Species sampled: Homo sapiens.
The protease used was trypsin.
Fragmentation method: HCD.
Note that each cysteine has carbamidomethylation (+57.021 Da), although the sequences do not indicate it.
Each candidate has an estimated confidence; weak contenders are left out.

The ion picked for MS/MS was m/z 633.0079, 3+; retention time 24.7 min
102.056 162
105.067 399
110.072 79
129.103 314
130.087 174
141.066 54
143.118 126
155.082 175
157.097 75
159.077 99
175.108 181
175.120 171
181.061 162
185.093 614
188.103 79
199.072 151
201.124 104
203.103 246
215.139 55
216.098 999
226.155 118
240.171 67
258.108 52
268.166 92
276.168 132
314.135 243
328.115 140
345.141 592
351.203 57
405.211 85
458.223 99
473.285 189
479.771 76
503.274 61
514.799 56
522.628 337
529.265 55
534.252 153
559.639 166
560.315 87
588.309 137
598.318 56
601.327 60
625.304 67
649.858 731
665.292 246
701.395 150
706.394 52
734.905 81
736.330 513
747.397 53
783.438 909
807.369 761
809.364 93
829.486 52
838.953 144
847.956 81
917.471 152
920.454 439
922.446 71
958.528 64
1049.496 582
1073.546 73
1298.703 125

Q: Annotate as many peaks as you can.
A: y14++ (783.44) | y11++ (649.86) | b2-H2O (185.09) | y14+++ (522.63) | b2 (203.10) | b3-H2O (314.14) | y4 (473.29) | a2 (175.11) | y1 (175.12) | immonium E (102.06) | y6 (701.40) | y15-H2O++ (838.95) | y5 (588.31) | y11 (1298.70) | int(PGI) (268.17) | y13++ (734.91) | y15++ (847.96) | y8++ (479.77) | y9 (1073.55) | b9-NH3 (922.45) | y8 (958.53) | y10++ (601.33) | y6++ (351.20) | int(PKDEK) (598.32) | y7 (829.49) | y12++ (706.39)

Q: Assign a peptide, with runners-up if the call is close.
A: TTEPGIPKDEKLDAQVR
How sure: 99%